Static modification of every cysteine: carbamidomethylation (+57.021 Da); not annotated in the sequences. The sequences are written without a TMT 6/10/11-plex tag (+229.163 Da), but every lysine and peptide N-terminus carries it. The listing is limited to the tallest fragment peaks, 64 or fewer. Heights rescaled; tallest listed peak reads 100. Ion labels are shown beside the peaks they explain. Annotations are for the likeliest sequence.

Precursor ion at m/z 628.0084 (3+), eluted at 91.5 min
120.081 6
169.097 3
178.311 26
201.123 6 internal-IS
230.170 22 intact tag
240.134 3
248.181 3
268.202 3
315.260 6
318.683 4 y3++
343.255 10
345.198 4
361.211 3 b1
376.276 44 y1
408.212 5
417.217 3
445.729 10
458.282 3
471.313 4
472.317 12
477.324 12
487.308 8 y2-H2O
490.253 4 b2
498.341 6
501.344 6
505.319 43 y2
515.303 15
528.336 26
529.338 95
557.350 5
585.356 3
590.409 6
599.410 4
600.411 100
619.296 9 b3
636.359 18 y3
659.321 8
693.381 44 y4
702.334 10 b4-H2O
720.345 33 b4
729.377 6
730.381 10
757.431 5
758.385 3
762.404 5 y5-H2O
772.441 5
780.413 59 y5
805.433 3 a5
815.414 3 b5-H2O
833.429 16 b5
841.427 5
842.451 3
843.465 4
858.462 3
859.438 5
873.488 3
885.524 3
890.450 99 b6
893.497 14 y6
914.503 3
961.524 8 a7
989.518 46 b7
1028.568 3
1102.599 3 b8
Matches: {"MEETIGVISGMEK": "confident"}
Error: +2.2 ppm
Matched intensity: 53%
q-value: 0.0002
Precursor neutral mass: 1881.003 Da
Order not shown by the fragments: none

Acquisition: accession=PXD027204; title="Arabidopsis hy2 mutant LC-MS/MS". The sample was taken from Arabidopsis thaliana. Experimental condition: strain: Col-4; material: seedlings; genotype: wild type; medium: half-strength Murashige and Skoog, 1% sucrose, agar; fraction: 5. Protein cleavage by trypsin. MS/MS on Orbitrap Fusion Lumos, fragmentation by HCD.